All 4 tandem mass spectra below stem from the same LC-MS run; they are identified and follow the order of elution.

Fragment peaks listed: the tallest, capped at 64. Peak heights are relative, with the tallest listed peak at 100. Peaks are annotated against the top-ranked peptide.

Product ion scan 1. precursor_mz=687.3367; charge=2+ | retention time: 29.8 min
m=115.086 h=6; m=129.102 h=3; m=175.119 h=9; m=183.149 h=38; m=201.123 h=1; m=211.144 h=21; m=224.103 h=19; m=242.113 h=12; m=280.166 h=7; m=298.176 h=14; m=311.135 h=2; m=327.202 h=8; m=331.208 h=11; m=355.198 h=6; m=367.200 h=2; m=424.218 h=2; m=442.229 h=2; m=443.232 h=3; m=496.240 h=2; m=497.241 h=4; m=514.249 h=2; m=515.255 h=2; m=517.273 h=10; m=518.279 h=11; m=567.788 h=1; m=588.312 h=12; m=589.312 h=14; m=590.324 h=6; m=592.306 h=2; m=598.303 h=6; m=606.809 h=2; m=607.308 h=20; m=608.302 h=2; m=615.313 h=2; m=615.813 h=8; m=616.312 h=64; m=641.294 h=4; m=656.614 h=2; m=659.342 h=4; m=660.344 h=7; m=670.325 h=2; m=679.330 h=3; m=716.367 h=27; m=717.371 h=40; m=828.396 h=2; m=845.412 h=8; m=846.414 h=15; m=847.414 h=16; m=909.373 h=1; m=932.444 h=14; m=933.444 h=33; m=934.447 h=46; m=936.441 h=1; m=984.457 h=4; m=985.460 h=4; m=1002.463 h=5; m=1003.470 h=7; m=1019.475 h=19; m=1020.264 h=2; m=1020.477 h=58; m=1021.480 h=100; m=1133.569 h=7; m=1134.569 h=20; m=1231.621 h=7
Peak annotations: y1 at 175.119; y3 at 331.208; y5 at 517.273; y6 at 588.312; y7 at 659.342; y8 at 716.367; y9 at 845.412; y10 at 932.444; y11 at 1019.475; y13 2+ at 615.313; b3 at 242.113; b4 at 355.198; b5 at 442.229; b3-H2O at 224.103; b5-H2O at 424.218; a4 at 327.202; internal SPL-H2O at 280.166; internal SPL at 298.176; internal PLSSE at 514.249
Proposed peptides:
1. GSPLSSEGAAGEGVR, 99%
Share of listed intensity explained: 24%
Protein match: CapZ-interacting protein (RCSD1, Q6JBY9)

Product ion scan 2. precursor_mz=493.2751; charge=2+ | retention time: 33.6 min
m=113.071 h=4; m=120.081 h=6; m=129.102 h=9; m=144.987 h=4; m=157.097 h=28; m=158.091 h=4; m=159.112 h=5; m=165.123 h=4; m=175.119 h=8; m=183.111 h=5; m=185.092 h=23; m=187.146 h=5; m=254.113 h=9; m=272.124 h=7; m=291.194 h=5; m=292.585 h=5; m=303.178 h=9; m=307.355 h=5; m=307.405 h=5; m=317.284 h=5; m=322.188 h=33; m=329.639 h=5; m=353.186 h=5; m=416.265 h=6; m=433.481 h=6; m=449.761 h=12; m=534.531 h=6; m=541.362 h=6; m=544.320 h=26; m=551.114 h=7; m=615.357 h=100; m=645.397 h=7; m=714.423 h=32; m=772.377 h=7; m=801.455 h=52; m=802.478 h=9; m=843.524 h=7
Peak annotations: y1 at 175.119; y3 at 303.178; y4 at 416.265; y5 at 544.320; y6 at 615.357; y7 at 714.423; y8 at 801.455; y9 2+ at 449.761; b2 at 185.092; b3 at 272.124; y1-NH3 at 158.091; b3-H2O at 254.113; b4-H2O at 353.186; a2 at 157.097
Proposed peptides:
1. SPSVAQLAGR, 99%
Share of listed intensity explained: 67%
Protein match: CapZ-interacting protein (RCSD1, Q6JBY9)

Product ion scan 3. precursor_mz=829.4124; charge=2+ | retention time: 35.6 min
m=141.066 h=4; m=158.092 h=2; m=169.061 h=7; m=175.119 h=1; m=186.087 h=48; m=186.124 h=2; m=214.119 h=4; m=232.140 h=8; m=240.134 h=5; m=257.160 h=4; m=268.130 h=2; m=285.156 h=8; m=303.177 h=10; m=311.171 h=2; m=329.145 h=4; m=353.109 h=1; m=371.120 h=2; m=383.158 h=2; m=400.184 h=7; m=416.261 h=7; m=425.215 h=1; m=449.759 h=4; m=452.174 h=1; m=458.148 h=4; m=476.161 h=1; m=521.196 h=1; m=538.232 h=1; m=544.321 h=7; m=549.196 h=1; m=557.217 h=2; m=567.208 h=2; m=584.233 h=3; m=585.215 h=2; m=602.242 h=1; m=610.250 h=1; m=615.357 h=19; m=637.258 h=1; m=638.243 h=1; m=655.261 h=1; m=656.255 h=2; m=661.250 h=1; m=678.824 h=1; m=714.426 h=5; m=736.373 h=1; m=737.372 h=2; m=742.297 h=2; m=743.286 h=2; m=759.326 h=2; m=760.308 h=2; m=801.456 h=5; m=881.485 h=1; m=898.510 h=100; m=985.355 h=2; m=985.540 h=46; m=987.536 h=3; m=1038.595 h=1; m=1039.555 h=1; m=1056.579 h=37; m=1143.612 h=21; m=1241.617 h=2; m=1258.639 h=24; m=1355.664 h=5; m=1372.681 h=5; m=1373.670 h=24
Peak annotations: y1 at 175.119; y2 at 232.140; y3 at 303.177; y4 at 416.261; y5 at 544.321; y6 at 615.357; y7 at 714.426; y8 at 801.456; y9 at 898.510; y9 2+ at 449.759; y10 at 985.540; y11 at 1056.579; y12 at 1143.612; y13 at 1258.639; y14 at 1373.670; b2 at 186.087; b3 at 285.156; b4 at 400.184; b6 at 602.242; b8 at 760.308; y9-NH3 at 881.485; y11-NH3 at 1039.555; y13-NH3 at 1241.617; y14-NH3 2+ at 678.824; b2-NH3 at 169.061; b3-NH3 at 268.130; b4-NH3 at 383.158; b6-H2O at 584.233; b6-NH3 at 585.215; b7-NH3 at 656.255; b8-H2O at 742.297; b8-NH3 at 743.286; a2 at 158.092; a3 at 257.160; internal NV-CO at 186.124; internal NV at 214.119; internal NVD at 329.145
Proposed peptides:
1. ANVDN[Deamidated]SASPSVAQLAGR, 99%
Share of listed intensity explained: 89%
Protein match: CapZ-interacting protein (RCSD1, Q6JBY9)

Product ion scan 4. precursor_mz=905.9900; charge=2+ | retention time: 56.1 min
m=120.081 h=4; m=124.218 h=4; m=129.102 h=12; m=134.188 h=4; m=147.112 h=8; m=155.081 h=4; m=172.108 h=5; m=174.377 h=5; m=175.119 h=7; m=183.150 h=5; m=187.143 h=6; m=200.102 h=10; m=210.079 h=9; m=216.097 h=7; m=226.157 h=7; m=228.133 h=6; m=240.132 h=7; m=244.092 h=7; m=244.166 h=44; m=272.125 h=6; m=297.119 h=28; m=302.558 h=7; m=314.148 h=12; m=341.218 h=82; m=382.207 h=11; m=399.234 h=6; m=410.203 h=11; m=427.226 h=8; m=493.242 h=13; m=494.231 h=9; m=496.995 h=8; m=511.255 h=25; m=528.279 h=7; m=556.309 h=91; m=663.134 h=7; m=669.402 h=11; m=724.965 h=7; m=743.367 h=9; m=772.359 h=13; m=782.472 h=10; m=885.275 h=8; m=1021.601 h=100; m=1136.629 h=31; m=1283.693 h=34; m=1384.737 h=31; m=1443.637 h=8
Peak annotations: y1 at 147.112; y2 at 244.166; y6 at 556.309; y7 at 669.402; y8 at 782.472; y11 at 1021.601; y12 at 1136.629; y13 at 1283.693; y14 at 1384.737; b2 at 200.102; b3 at 314.148; b4 at 427.226; b5 at 528.279; y1-H2O at 129.102; y2-H2O at 226.157; b3-NH3 at 297.119; b4-NH3 at 410.203; b5-NH3 at 511.255; b7-H2O at 772.359; a2 at 172.108; a4 at 399.234; internal PG at 155.081; internal GAS at 216.097; internal NL at 228.133; internal PAA at 240.132; Imm-F at 120.081
Proposed peptides:
1. QANLTFDPAALLPGASPK, 99%
Share of listed intensity explained: 71%
Protein match: CapZ-interacting protein (RCSD1, Q6JBY9)

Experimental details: The sample was taken from Homo sapiens. Acquired with HCD fragmentation.